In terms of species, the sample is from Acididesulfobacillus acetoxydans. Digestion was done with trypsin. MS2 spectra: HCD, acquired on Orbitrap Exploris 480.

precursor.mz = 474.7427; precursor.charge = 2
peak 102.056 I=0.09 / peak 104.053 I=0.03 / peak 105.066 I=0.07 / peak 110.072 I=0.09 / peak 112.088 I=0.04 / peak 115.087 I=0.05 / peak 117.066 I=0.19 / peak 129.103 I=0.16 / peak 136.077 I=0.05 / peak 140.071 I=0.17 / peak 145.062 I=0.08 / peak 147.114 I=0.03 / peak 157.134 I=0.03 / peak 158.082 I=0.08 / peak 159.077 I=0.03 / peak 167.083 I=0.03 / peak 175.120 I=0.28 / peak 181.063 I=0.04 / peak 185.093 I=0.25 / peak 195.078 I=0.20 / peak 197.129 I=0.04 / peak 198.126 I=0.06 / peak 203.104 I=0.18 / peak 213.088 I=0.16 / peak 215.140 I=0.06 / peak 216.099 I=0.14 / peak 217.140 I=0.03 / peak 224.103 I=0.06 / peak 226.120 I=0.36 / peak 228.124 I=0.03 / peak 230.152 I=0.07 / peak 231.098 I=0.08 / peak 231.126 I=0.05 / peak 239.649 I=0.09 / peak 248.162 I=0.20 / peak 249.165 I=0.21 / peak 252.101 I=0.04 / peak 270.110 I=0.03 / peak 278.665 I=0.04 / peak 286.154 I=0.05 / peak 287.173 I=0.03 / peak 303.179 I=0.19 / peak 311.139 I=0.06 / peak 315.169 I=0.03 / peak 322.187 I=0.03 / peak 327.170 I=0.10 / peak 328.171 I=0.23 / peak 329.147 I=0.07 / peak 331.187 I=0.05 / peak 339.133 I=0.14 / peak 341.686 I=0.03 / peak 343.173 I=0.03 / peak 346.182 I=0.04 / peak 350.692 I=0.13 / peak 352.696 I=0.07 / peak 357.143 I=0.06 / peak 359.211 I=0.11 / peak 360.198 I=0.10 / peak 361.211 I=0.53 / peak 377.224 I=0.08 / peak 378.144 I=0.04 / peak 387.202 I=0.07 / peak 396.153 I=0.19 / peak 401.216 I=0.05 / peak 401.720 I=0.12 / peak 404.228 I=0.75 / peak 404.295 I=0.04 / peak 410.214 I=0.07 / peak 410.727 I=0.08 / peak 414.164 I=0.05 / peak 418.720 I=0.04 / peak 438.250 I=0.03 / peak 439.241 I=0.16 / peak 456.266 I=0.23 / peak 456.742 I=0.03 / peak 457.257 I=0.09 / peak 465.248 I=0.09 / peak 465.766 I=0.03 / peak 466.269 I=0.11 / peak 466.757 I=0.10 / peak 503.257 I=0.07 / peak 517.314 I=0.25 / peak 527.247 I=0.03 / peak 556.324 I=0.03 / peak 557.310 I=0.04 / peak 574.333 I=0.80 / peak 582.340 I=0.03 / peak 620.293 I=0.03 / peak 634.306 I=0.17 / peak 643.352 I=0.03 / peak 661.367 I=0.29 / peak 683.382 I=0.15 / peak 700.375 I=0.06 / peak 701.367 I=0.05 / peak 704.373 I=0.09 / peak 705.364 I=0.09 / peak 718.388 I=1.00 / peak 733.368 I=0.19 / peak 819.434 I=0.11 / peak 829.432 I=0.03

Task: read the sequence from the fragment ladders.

Converting the precursor at m/z 474.7427 (2+) to neutral mass gives 947.471 Da.

For the y series, read from the C-terminus and start from water plus a proton (19.018):
y1 175.120: +156.102 = R
y2 303.179: +128.059 = Q
y3 404.228: +101.049 = T
y4 517.314: +113.086 = L/I
y5 574.333: +57.019 = G
y6 661.367: +87.034 = S
y7 718.388: +57.021 = G
y8 819.434: +101.046 = T
The last y ion falls 129.04 short of MH+, which corresponds to E

Matched peptide: ETGSGLTQR. Calculated mass: 947.467 Da. The mass differences alone cannot distinguish L from I.

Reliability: 0.99
Explained peaks: a(1) (102.056), Imm-R-NH3 (112.088), internal GS-CO (117.066), internal GS (145.062), internal TG (159.077), y(1) (175.120), internal LT-H2O (197.129), a(2) (203.104), b(2)-H2O (213.088), internal LT (215.140), b(2) (231.098), b(3)-H2O (270.110), y(5)-H2O++ (278.665), y(2)-NH3 (286.154), y(2) (303.179), internal GSGL (315.169), y(6)++ (331.187), y(7)-H2O++ (350.692), b(4)-H2O (357.143), y(3)-NH3 (387.202), y(8)-H2O++ (401.216), y(3) (404.228), b(5)-H2O (414.164), y(4) (517.314), b(6)-H2O (527.247), y(5)-H2O (556.324), y(5)-NH3 (557.310), y(5) (574.333), y(6)-H2O (643.352), y(6) (661.367), y(7)-H2O (700.375), y(7)-NH3 (701.367), y(7) (718.388), y(8) (819.434)